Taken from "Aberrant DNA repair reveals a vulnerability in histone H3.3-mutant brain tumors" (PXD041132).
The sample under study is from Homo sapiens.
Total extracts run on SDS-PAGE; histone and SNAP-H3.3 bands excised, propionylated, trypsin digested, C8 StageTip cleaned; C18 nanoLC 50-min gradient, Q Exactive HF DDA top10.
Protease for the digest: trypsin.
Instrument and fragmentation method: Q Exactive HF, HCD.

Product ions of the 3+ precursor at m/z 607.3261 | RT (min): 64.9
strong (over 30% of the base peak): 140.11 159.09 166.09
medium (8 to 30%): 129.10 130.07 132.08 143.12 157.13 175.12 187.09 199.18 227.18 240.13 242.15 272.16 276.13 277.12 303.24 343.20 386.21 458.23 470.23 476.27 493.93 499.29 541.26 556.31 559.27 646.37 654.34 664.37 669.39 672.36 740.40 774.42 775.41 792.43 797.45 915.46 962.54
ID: K[Propionyl]SADTLWGIQKELQF [tentative, 60%] or [Propionyl]-KSADTLWGIQKELQF [speculative, 25%] or something else [speculative, 15%]
These differ only in where the modification sits.
Species: Homo sapiens
Neutral mass: 1818.956 Da
Peak labels for the first candidate: 157.13 (a1); 159.09 (imm. W); 166.09 (y1); 242.15 (int IQ); 272.16 (b2); 276.13 (y2-H2O); 277.12 (y2-NH3); 343.20 (b3); 386.21 (int QKE); 458.23 (b4); 499.29 (int IQKE); 541.26 (b5-H2O); 559.27 (b5); 646.37 (y5-H2O); 654.34 (b6-H2O); 664.37 (y5); 672.36 (b6); 774.42 (y6-H2O); 775.41 (y6-NH3); 792.43 (y6); 915.46 (b8); 962.54 (y8)